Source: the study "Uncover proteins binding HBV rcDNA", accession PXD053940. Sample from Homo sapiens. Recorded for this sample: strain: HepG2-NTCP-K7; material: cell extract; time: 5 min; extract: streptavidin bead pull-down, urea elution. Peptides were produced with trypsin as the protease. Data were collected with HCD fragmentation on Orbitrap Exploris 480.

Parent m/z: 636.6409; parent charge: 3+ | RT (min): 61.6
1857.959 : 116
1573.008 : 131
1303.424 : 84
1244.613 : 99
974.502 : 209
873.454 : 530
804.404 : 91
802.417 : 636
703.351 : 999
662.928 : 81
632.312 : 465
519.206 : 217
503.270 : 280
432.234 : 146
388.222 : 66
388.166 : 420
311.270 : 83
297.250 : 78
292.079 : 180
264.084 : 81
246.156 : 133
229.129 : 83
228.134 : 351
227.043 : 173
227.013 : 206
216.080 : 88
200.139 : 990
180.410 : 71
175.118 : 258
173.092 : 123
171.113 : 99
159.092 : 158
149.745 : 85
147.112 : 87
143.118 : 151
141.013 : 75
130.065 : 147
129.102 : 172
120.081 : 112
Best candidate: [+57.0215]-AVC[+57.0215]MLSNTTAVAEAWAR
ID confidence: 70%
Fragment annotation:
- 143.118: AV-CO internal
- 159.092: imm W
- 171.113: AV internal
- 173.092: TA internal
- 175.118: y1
- 200.139: a2
- 228.134: b2
- 229.129: y2-NH3
- 246.156: y2
- 264.084: C[+57.0215]M-CO internal
- 292.079: C[+57.0215]M internal
- 388.166: b3
- 432.234: y3
- 503.270: y4
- 519.206: b4
- 632.312: y5
- 703.351: y6
- 802.417: y7
- 873.454: y8
- 974.502: y9